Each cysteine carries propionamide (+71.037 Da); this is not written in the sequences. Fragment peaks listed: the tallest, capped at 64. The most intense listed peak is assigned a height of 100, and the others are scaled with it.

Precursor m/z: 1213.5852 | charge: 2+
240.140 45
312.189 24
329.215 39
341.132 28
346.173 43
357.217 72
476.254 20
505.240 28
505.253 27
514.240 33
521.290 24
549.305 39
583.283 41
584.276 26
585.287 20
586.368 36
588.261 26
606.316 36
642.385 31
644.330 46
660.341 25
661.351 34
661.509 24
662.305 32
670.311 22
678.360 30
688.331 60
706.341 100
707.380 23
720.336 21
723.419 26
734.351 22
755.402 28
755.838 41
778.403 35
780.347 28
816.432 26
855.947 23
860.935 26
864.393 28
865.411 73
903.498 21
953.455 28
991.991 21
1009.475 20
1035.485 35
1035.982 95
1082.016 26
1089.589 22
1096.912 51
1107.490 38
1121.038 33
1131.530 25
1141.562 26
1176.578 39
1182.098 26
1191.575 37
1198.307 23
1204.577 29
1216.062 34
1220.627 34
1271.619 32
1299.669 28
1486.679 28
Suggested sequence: SNELGDVGVHCVLQGLQTPSCK, probability 0.60
What each peak is: {"505.24": "y4", "734.35": "y6", "778.40": "y13^2+", "991.99": "y18^2+", "1131.53": "b21-H2O^2+", "1204.58": "precursor-H2O^2+"}

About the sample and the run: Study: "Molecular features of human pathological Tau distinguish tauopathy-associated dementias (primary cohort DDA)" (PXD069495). The biological source of the sample is Homo sapiens. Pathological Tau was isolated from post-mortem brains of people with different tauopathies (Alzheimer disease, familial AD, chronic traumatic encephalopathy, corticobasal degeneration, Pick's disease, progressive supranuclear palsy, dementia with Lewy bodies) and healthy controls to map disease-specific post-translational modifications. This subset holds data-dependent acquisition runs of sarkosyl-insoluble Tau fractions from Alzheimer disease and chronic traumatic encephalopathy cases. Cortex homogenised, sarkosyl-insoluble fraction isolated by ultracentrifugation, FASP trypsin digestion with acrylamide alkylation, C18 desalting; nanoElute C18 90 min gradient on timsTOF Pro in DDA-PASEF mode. Experimental condition: material: cerebral cortex; clinical group: Alzheimer disease; extract: sarkosyl-insoluble fraction. Cleavage enzyme: trypsin. Data acquired on timsTOF Pro.